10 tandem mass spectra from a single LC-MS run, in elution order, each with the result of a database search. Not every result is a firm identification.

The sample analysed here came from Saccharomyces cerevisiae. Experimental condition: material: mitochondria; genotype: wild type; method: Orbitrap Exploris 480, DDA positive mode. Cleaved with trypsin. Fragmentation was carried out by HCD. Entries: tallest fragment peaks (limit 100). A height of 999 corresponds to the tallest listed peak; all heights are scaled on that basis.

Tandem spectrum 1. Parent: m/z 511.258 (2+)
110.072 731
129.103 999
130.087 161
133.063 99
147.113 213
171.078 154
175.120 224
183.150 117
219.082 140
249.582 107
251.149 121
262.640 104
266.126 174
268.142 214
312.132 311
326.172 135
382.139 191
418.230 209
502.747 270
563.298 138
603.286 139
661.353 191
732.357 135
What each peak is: no assignments
Call: no reliable match

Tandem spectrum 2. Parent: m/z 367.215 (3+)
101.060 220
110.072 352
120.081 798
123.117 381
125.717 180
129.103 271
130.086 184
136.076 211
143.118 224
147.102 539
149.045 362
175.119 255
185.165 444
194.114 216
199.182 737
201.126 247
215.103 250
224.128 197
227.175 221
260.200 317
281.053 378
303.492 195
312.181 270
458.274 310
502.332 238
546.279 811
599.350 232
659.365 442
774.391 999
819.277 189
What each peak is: y1 +R 175.119, y2 +H 312.181, y4 +SF 546.279, y5 +L 659.365, y6 +D 774.391, b2 +II 227.175, a2 199.182, VD internal 215.103, immonium H 110.072, immonium F 120.081
Call: IIVDLSFHR
Conf.: probable, 95%
Mods: none
Explained intensity: 48%
Order not fixed by the main ion series: S6-F7

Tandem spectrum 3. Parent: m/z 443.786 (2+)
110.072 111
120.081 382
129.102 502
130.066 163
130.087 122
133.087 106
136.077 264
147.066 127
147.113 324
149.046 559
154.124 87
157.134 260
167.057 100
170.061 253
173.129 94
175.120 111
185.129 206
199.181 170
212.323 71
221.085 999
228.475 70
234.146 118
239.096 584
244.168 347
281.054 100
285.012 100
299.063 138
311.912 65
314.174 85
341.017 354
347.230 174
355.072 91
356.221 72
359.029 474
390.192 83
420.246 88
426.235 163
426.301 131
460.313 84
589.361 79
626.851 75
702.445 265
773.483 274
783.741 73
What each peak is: y1 +K 147.113, y2 +S 234.146, y3 +L 347.230, y4 +I 460.313, y5 +E 589.361, y6 +L 702.445, y7 +A 773.483, b2 +IA 185.129, y1-H2O 129.102, y1-NH3 130.087, a2 157.134, ALE internal 314.174, LEI internal 356.221
Call: IALEILSK
Conf.: confident, 99%
Mods: none
Explained intensity: 28%
Order not fixed by the main ion series: none

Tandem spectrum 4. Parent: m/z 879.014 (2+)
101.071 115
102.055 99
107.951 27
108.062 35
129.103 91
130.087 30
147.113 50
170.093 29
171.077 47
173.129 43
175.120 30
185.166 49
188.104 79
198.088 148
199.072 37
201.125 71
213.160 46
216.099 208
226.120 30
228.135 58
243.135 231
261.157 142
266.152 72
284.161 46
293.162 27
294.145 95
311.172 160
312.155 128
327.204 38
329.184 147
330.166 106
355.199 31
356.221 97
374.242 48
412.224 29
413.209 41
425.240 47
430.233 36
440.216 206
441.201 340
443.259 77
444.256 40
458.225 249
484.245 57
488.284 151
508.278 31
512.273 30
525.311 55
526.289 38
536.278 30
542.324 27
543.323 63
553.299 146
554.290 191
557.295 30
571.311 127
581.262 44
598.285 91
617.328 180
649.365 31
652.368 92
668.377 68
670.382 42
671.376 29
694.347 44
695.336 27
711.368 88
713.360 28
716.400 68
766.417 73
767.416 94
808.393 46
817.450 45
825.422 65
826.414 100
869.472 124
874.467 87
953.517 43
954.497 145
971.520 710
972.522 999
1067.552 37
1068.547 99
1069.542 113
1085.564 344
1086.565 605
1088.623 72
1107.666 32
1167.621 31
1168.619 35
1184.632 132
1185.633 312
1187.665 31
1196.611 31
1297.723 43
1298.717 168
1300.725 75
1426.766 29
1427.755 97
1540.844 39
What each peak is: no assignments
Call: no confident match

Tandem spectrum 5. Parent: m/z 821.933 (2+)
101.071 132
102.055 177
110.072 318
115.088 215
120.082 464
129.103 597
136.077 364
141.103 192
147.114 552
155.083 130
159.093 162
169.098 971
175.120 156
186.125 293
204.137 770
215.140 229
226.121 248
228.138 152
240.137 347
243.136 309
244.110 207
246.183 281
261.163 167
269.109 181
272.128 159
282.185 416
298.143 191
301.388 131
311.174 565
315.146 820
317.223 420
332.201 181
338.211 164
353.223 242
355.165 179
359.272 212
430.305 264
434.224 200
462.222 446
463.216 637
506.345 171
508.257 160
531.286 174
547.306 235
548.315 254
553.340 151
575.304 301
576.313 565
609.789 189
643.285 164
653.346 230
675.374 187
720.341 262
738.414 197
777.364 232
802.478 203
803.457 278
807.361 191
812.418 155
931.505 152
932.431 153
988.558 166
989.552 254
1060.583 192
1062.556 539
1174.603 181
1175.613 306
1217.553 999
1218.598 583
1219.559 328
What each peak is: no assignments
Call: no reliable match

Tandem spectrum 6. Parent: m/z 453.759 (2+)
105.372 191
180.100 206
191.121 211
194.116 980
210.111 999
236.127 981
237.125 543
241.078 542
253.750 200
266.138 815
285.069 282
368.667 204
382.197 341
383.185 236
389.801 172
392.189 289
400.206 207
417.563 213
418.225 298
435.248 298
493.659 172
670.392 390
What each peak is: no assignments
Call: unknown

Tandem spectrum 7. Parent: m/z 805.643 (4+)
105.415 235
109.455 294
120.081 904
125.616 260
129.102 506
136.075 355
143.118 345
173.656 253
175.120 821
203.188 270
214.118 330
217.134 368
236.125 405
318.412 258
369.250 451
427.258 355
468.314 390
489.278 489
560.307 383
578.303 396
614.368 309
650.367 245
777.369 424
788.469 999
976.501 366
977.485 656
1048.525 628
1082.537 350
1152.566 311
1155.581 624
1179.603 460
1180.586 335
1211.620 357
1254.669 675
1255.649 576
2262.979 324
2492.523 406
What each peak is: no assignments
Call: no reliable match

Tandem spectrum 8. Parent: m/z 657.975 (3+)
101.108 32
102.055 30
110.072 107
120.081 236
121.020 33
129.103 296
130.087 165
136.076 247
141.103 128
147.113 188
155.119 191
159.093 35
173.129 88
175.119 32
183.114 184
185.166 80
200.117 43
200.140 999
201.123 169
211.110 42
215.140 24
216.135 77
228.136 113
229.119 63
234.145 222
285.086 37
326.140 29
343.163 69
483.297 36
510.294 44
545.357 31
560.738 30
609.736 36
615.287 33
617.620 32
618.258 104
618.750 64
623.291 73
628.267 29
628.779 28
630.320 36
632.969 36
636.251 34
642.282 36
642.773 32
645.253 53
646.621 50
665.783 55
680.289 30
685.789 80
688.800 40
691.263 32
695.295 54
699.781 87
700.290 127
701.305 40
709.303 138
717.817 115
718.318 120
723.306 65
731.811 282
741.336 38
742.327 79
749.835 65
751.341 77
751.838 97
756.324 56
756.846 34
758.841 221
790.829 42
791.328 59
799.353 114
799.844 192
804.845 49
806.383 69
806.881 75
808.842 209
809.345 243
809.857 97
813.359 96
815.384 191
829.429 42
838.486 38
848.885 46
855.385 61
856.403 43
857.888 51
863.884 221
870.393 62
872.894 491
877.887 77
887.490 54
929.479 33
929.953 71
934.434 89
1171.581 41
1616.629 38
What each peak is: no assignments
Call: no peptide assigned

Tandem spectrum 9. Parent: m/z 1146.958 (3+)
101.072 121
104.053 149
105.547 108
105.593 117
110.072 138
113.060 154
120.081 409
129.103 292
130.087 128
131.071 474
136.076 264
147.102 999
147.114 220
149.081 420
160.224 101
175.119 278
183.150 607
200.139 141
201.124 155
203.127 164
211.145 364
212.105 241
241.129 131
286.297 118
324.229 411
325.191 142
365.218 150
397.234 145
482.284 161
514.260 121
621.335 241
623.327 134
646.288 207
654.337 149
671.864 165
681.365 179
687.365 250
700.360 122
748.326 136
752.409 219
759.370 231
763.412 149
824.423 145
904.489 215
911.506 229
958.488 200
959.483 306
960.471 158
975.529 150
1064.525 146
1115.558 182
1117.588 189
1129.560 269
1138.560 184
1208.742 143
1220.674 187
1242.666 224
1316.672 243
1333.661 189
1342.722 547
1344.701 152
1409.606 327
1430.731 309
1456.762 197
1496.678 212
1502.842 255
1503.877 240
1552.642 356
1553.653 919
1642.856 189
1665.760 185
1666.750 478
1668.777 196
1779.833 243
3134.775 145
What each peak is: y1 +K 147.114, y8 904.489, y11 +GGV 1117.588, y12^2+ +Q 623.327, y13 +P 1342.722, y13^2+ 671.864, y14 +N 1456.762, b2 +VT 201.124, b5 +PTD 514.260, b9 959.483, y1-H2O 129.103, y1-NH3 130.087, b11-NH3 1138.560, immonium Q 101.072, immonium F 120.081
Call: VTPTDFNALPVGSGTLSVLLNPQGGVVDDTIITK
Conf.: probable, 90%
Mods: none
Explained intensity: 19%
Order not fixed by the main ion series: V1-T2, P3-D5, F6-L9, P10-L20, G24-V26, V27-T33

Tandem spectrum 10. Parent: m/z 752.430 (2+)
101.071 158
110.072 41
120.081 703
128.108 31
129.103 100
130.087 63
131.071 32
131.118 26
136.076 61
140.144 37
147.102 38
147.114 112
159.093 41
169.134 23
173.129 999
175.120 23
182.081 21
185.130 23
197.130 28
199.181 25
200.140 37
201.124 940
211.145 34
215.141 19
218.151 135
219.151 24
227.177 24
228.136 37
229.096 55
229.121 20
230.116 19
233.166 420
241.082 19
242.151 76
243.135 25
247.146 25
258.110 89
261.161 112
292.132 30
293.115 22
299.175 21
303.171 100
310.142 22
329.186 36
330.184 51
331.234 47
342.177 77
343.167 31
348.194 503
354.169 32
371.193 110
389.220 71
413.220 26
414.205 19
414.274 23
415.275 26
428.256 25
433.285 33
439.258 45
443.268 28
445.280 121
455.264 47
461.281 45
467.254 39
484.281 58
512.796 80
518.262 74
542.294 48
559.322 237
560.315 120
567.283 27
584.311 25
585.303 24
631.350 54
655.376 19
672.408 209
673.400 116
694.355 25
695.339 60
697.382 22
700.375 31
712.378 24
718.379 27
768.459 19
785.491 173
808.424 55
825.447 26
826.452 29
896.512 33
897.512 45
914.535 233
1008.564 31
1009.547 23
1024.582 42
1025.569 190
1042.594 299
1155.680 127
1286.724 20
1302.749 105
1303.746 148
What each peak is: no assignments
Call: none found